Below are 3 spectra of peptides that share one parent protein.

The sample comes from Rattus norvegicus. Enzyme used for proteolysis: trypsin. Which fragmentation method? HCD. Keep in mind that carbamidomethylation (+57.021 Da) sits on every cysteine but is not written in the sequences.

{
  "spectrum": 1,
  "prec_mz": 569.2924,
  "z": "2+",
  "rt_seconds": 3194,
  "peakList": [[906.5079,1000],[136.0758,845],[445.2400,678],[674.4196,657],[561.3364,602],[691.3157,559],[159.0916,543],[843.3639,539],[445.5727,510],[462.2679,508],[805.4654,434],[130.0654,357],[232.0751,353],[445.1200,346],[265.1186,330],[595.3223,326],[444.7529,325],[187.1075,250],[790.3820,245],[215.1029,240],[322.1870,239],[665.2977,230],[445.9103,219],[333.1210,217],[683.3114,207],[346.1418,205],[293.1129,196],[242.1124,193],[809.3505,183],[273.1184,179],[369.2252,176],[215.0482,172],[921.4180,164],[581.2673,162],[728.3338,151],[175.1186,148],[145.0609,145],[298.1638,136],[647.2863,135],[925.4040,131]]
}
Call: ACTMLVSSLR
ID confidence: confident
Fragment ions: {"906.5079": "y8", "445.2400": "y4-NH3", "674.4196": "y6", "561.3364": "y5", "462.2679": "y4", "805.4654": "y7", "232.0751": "b2", "444.7529": "y8-H2O++", "333.1210": "b3", "175.1186": "y1"}

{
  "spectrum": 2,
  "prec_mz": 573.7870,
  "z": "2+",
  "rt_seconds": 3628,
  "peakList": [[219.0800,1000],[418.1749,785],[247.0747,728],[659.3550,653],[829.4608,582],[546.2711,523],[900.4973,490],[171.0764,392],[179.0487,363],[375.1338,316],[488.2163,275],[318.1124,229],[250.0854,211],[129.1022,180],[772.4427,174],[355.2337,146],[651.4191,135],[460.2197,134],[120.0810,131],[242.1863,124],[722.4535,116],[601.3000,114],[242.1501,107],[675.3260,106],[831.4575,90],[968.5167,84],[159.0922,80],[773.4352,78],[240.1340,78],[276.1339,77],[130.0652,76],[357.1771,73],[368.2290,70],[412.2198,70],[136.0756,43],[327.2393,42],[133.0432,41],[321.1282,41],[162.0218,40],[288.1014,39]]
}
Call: DMAGLLKPAAC
ID confidence: confident
Fragment ions: {"219.0800": "a2", "418.1749": "y4", "247.0747": "b2", "659.3550": "y6", "829.4608": "y8", "546.2711": "y5", "900.4973": "y9", "179.0487": "y1", "375.1338": "b4", "488.2163": "b5", "318.1124": "b3", "250.0854": "y2", "772.4427": "y7", "355.2337": "int AGLL", "460.2197": "a5", "242.1863": "int LK", "601.3000": "b6", "242.1501": "int AGL", "968.5167": "b10", "240.1340": "int PAA", "368.2290": "int KPAA", "133.0432": "imm(C(cam))"}

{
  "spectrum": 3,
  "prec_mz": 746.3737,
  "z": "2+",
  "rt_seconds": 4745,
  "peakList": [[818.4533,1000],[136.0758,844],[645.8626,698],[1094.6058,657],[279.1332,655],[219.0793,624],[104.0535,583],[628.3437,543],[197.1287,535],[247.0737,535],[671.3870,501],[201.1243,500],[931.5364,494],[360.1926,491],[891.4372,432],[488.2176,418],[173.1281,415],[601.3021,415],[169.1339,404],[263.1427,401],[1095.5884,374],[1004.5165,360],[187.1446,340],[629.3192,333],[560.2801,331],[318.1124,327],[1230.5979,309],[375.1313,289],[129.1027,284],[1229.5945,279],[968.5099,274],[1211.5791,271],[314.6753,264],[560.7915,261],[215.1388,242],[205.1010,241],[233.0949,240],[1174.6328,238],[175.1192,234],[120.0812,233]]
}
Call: DMAGLLKPAACTML
ID confidence: confident
Fragment ions: {"219.0793": "a2", "104.0535": "imm(M)", "247.0737": "b2", "891.4372": "y8", "488.2176": "b5", "601.3021": "b6", "263.1427": "y2", "1004.5165": "y9", "318.1124": "b3", "1230.5979": "b12 M+1", "375.1313": "b4", "1229.5945": "b12", "968.5099": "b10", "1211.5791": "b12-H2O", "1174.6328": "y11"}

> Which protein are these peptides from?
Pyruvate carboxylase, mitochondrial (Pc, P52873).

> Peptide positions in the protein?
DMAGLLKPAAC (742-752), DMAGLLKPAACTML (742-755), ACTMLVSSLR (751-760).

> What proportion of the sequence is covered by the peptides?
2% coverage, from 19 of 1178 residues.